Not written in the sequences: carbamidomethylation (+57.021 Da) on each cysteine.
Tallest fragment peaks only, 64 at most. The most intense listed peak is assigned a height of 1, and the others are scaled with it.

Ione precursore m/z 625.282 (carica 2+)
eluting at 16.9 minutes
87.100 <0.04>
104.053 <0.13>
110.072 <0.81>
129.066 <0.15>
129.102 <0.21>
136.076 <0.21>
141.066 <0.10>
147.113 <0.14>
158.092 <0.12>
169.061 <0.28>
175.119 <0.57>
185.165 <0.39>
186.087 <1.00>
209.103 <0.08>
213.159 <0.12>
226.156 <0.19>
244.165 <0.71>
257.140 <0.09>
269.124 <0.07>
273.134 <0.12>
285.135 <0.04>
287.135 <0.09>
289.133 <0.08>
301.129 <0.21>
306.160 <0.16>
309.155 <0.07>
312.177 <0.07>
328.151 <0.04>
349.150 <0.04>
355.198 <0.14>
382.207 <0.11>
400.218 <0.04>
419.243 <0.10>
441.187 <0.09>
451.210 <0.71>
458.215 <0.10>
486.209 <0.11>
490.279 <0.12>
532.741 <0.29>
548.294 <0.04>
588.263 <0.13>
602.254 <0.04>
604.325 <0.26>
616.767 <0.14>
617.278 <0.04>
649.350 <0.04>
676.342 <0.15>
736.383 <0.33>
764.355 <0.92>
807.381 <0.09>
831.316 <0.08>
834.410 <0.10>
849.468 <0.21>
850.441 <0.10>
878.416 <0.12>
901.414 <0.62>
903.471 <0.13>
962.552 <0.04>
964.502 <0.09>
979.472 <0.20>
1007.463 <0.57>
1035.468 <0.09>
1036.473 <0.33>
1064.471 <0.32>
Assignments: 175.119 = y1+ +R | 306.160 = y2+ +M | 419.243 = y3+ +I | 490.279 = y4+ +A | 604.325 = y5+ +N | 764.355 = y6+ +C | 901.414 = y7+ +H | 451.210 = y7++ | 1064.471 = y8+ +Y | 532.741 = y8++ | 186.087 = b2+ +GQ | 349.150 = b3+ +Y | 486.209 = b4+ +H | 831.316 = b7+ +CNA | 289.133 = y2-NH3+ | 588.263 = y9-NH3++ | 169.061 = b2-NH3+ | 158.092 = a2+ | 458.215 = a4+ | 616.767 = p-NH3++ | 273.134 = int(YH-CO) | 301.129 = int(YH) | 104.053 = M immonium | 110.072 = H immonium | 136.076 = Y immonium
Top candidate: GQYHCNAIMR - high, 99%
Modifications: only the fixed ones
Chemical formula: C51H80N18O15S2
Calculated monoisotopic mass: 1248.5492 Da
Intensity explained: 57%
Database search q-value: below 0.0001
Protein: Peptidase M54 (MXAN_0282, Q1DFL1)
Position in protein: 53-62
Protein's organism: Myxococcus xanthus
Order not fixed by the main ion series: G1-Q2
Another precursor seems to contribute: RVYEQMAEPK [z=2] - 147.113 = y1+ | 244.165 = y2+ | 676.342 = b5+ | 807.381 = b6+ | 878.416 = b7+ | 1007.463 = b8+

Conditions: Species: Myxococcus xanthus DK 1622. Protease used: trypsin. The peptides were measured on Q Exactive.